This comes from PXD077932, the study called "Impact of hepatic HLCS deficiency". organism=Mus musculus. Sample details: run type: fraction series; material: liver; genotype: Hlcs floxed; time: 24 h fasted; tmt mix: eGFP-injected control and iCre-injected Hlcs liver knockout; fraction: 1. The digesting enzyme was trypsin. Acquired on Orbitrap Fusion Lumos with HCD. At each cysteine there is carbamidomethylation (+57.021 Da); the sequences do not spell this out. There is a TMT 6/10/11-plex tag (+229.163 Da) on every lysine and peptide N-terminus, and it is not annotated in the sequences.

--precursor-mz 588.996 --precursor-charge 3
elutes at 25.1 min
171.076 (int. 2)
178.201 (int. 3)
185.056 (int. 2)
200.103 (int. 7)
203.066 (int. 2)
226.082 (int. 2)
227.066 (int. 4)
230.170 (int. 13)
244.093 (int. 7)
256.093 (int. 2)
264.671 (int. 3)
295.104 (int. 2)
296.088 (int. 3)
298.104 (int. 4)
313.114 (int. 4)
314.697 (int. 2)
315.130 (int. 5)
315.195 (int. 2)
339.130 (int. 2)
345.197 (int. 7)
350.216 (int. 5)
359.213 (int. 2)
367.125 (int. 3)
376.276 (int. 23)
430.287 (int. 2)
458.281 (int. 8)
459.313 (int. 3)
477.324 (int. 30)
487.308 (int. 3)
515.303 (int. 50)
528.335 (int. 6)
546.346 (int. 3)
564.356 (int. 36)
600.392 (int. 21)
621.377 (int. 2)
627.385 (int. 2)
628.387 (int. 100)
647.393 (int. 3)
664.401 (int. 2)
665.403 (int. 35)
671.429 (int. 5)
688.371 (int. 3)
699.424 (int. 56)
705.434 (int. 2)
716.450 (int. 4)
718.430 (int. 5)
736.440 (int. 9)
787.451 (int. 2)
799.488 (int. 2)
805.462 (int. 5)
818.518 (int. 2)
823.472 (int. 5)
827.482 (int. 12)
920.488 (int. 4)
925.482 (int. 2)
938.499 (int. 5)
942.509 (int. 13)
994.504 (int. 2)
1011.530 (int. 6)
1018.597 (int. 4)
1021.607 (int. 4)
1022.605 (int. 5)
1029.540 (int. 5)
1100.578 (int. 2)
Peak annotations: 185.056 is internal DS-H2O, 200.103 is internal AQ, 203.066 is internal DS, 230.170 is whole tag, 244.093 is internal QD, 315.130 is internal AQD, 345.197 is b1, 376.276 is y1, 430.287 is a2, 458.281 is b2, 459.313 is y2-H2O, 477.324 is y2, 487.308 is a3, 515.303 is b3, 546.346 is y3-H2O, 564.356 is y3, 600.392 is a4, 628.387 is b4, 647.393 is y4-H2O, 665.403 is y4, 671.429 is a5, 699.424 is b5, 718.430 is y5-H2O, 736.440 is y5, 799.488 is a6, 805.462 is y6-H2O, 823.472 is y6, 827.482 is b6, 920.488 is y7-H2O, 925.482 is b7-NH3, 938.499 is y7, 942.509 is b7, 1011.530 is b8-H2O, 1029.540 is b8, 1100.578 is b9
Ranked matches:
1. DLGLAQDSATSTK, 0.99
PTMs: only the fixed ones | Calculated monoisotopic mass: 1763.9671 Da | Share of listed intensity explained: 86% | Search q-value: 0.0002 | From protein: 3-hydroxyisobutyrate dehydrogenase, mitochondrial (Hibadh, Q99L13) | Protein positions: 284-296 | Species: Mus musculus | Stretches of unproven order: none